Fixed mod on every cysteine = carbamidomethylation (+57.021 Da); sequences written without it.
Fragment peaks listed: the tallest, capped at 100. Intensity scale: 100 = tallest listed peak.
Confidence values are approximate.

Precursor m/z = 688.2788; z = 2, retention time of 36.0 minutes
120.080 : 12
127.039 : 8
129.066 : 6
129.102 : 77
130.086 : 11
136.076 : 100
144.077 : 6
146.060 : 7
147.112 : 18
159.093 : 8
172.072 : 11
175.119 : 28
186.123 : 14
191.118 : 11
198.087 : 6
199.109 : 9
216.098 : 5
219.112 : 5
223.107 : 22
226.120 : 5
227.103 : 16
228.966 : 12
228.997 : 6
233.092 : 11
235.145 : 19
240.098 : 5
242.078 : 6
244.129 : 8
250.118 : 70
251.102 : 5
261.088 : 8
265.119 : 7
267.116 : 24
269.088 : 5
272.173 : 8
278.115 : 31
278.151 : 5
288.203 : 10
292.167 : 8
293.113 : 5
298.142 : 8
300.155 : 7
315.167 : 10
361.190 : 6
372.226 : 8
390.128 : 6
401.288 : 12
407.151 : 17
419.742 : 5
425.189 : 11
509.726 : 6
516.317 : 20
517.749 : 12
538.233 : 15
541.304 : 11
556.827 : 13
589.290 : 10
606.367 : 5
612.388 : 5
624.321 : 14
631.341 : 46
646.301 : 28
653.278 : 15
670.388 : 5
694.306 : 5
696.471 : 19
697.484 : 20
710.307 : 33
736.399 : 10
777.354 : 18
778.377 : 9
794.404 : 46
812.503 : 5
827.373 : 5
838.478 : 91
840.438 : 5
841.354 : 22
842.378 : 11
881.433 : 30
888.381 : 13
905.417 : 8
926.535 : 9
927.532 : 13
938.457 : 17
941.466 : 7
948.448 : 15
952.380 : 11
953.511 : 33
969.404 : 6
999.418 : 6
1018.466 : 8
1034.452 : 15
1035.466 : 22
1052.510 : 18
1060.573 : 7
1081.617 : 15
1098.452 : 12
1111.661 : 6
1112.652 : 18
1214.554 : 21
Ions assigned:
y1: 147.112
y2: 278.151
y3: 425.189
y5: 653.278
y6: 710.307
y7: 841.354
y8: 969.404
y9: 1098.452
b2: 278.115
b3: 407.151
y1-H2O: 129.102
y1-NH3: 130.086
y3-CH4SO: 361.190
y6-CH4SO: 646.301
y8-NH3: 952.380
y9-CH4SO: 1034.452
b2-NH3: 261.088
b3-NH3: 390.128
a2: 250.118
immonium Y: 136.076
Call: NYEQMGPMM(ox)MK
Match confidence: leaning, 80%
Alternative assignments: NYEQMGPMMM(ox)K, doubtful, 15%; NYEQMGPM(ox)MMK, doubtful, 5%

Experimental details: The proteins underwent trypsin digestion. The measurements used Orbitrap Exploris 480 as the mass spectrometer and HCD for fragmentation.